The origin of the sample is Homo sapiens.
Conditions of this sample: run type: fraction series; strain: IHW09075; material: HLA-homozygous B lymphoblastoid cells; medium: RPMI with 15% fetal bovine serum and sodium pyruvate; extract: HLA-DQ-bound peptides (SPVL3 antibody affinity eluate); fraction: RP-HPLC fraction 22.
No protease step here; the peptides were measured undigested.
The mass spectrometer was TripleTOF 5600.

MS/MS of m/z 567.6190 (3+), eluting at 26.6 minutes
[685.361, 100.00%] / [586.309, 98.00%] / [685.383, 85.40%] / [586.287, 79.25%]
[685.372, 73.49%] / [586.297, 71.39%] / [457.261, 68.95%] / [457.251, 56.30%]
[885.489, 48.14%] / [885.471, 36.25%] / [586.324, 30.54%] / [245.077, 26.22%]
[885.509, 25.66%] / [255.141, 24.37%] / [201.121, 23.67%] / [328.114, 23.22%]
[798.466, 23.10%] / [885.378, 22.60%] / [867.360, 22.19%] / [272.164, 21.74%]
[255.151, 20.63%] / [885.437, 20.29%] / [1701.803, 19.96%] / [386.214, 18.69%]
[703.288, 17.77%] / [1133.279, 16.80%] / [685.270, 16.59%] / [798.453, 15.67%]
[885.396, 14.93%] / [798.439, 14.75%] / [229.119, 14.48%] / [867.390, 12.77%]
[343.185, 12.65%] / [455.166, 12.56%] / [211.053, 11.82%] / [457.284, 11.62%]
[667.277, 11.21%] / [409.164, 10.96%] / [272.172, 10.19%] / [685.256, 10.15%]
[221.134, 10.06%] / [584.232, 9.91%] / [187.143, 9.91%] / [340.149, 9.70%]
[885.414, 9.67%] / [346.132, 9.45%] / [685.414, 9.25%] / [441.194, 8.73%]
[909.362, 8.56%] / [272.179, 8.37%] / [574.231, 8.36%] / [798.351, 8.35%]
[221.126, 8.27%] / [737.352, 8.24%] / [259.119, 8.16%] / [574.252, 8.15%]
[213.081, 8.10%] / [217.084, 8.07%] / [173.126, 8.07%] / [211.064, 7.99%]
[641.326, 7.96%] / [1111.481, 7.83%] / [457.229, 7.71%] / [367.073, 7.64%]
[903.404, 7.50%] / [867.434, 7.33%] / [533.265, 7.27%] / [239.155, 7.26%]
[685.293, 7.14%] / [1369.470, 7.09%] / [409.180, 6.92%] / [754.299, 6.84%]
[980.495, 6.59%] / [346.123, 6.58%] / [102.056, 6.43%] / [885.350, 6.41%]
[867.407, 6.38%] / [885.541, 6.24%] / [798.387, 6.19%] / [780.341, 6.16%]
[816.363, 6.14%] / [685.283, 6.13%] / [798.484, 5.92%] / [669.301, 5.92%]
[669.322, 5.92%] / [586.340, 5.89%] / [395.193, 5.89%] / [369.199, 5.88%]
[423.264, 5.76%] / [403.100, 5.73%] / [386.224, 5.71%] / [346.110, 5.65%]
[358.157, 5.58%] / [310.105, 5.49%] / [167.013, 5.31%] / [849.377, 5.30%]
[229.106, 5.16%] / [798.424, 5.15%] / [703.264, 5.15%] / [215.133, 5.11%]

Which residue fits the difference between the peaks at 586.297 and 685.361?
The residue matching the gap of 99.064 is valine (V), residue mass 99.068.

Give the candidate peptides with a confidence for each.
EDLDETISIVEANPR (near certain)

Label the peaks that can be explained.
102.06 a1 | 217.08 a2 | 245.08 b2 | 255.14 y2-17 | 272.17 y2 | 328.11 int DET-18 | 340.15 b3-18 | 343.19 y6^2 | 346.12 int DET | 358.16 b3 | 386.21 y3 | 457.25 y4 | 584.23 b5-18 | 586.30 y5 | 685.27 b6-18 | 685.36 y6 | 703.29 b6 | 798.35 b7-18 | 798.45 y7 | 816.36 b7 | 885.38 b8-18 | 885.47 y8 | 903.40 b8

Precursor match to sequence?
The theoretical m/z is 567.6161, which gives an error of +5.1 ppm.

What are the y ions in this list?
y2, y3, y4, y5, y6, y7 and y8.

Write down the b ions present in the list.
b2, b3, b6, b7 and b8.